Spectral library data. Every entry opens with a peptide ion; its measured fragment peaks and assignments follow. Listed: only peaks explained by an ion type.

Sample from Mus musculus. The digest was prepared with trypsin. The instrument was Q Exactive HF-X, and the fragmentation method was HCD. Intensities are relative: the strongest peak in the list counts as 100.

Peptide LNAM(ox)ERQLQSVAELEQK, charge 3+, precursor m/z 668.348
147.112:6 y1+,
211.107:6 b2-NH3+,
228.135:11 b2+,
257.161:4 y2-H2O+,
258.144:8 y2-NH3+,
275.172:5 y2+,
282.145:4 b3-NH3+,
299.170:4 b3+,
386.202:4 y3-H2O+,
404.214:4 y3+,
517.295:8 y4+,
594.292:5 b10++,
646.332:10 y5+,
714.886:4 y12++,
717.378:22 y6+,
816.436:5 y7+,
842.397:5 b7-NH3+,
843.927:22 y14-H2O++,
844.428:100 y14-NH3++,
852.924:4 y14++,
859.418:10 b7+,
888.449:10 y15++,
903.476:15 y8+,
945.466:10 y16++,
1014.504:3 y9-NH3+
Conf.: firm

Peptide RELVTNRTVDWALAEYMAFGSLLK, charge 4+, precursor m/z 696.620
201.087:8 internal AE,
203.085:2 internal MA,
240.134:3 internal GSL-H2O,
258.145:2 internal GSL,
260.197:7 y2+,
267.117:6 internal YM-CO,
295.110:3 internal YM,
314.172:3 internal LAE,
371.227:8 internal GSLL,
373.282:2 y3+,
460.315:5 y4+,
515.279:2 y9++,
517.334:22 y5+,
542.635:2 b14+++,
592.823:38 b10++,
664.403:36 y6+,
685.864:16 b11++,
707.381:13 y13++,
712.870:3 b12-NH3++,
721.381:83 b12++,
735.439:56 y7+,
769.411:3 b13-NH3++,
777.923:54 b13++,
813.441:41 b14++,
848.468:2 y8-H2O+,
852.473:4 b7-NH3+,
866.481:29 y8+,
869.457:4 b15-NH3++,
877.962:100 b15++,
950.996:3 b16-NH3++,
959.496:35 b16++,
1011.521:2 y9-H2O+,
1025.023:5 b17++,
1029.541:22 y9+,
1060.541:5 b18++,
1140.564:2 y10-H2O+,
1158.593:11 y10+,
1167.609:2 b10-NH3+,
1197.596:3 b21-NH3++,
1229.626:9 y11+
Conf.: firm

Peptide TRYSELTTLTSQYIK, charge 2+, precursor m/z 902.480
129.102:100 y1-H2O+,
130.086:39 y1-NH3+,
136.075:73 imm Y,
147.113:85 y1+,
215.139:10 internal LT,
216.098:17 internal SQ,
241.130:19 b2-NH3+,
242.187:11 y2-H2O+,
258.154:22 b2+,
260.197:63 y2+,
292.130:10 internal QY,
317.146:16 internal TSQ,
379.161:14 internal SQY,
423.261:53 y3+,
467.737:31 b8-H2O++,
524.277:26 b9-H2O++,
533.289:11 b9++,
551.318:14 y4+,
574.804:15 b10-H2O++,
583.806:31 b10++,
618.318:18 b11-H2O++,
637.295:22 b5+,
638.350:25 y5+,
682.344:22 b12-H2O++,
691.351:19 b12++,
739.392:28 y6+,
750.380:32 b6+,
772.885:25 b13++,
773.387:28 b13++ M+1,
851.426:20 b7+,
893.473:40 parent-H2O++,
893.966:49 parent-NH3++,
934.465:12 b8-H2O+,
952.470:44 b8+,
1037.543:15 y9-NH3+,
1048.522:11 b9-NH3+,
1065.564:56 b9+,
1166.596:36 b10+,
1235.616:12 b11-H2O+,
1253.630:28 b11+,
1381.697:70 b12+,
1544.761:67 b13+,
1546.791:32 y13+,
1657.835:35 b14+
Conf.: firm